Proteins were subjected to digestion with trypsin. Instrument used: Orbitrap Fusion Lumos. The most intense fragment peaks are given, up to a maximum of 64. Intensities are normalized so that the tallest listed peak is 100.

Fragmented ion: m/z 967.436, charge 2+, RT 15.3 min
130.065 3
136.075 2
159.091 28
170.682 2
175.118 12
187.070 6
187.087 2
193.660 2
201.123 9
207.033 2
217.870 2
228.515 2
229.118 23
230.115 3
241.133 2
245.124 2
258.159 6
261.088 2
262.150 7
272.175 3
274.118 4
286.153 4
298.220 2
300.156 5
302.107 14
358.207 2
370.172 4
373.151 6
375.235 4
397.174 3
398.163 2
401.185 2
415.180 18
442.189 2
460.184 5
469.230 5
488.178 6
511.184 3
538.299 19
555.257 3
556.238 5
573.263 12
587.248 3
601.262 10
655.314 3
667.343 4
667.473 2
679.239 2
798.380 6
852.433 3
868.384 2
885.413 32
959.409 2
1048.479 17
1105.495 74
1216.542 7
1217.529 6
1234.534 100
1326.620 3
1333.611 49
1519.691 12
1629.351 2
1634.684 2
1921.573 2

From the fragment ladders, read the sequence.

The neutral mass calculated from the precursor m/z 967.436 and charge 2+ is 1932.857 Da.

y series, C-terminal end first, starting from the mass of water plus a proton (19.018):
y1 175.118: +156.100 = R
y2 262.150: +87.032 = S
y3 375.235: +113.085 = L/I
y4 538.299: +163.064 = Y
y5 667.343: +129.044 = E
y6 798.380: +131.037 = M
y7 885.413: +87.033 = S
y8 1048.479: +163.066 = Y
y9 1105.495: +57.016 = G
y10 1234.534: +129.039 = E
y11 1333.611: +99.077 = V
y12 1519.691: +186.080 = W
Remaining mass between the last y ion and MH+: 414.17 = a stretch of undetermined residues

b ladder from the N-terminus, baseline proton = 1.007:
b2 229.118: +228.111 = a gap (could be D + L/I, or E + V, or M + P, in either order)
b3 300.156: +71.038 = A
b4 415.180: +115.024 = D
b5 601.262: +186.082 = W

From these steps alone: (228.111 Da)ADWVEGYSMEYLSR. Leu and Ile weigh the same, so both are written L.

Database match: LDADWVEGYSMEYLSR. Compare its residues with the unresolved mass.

LD accounts for the 228.111 gap (calc. 228.111).
Whole peptide: calculated 1932.856 Da, measured 1932.857.

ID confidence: 0.99
Labelled peaks: 175.118: y1, 262.150: y2, 375.235: y3, 538.299: y4, 667.343: y5, 798.380: y6, 885.413: y7, 1048.479: y8, 1105.495: y9, 1234.534: y10, 1333.611: y11, 1519.691: y12, 229.118: b2, 300.156: b3, 415.180: b4, 601.262: b5, 245.124: y2-NH3, 358.207: y3-NH3, 1216.542: y10-H2O, 1217.529: y10-NH3, 397.174: b4-H2O, 868.384: b8-H2O, 201.123: a2, 573.263: a5, 187.070: internal DA, 258.159: internal WV-CO, 261.088: internal ME, 286.153: internal WV, 373.151: internal ADW, 401.185: internal DWV, 488.178: internal DADW, 511.184: internal YSME, 136.075: imm Y, 159.091: imm W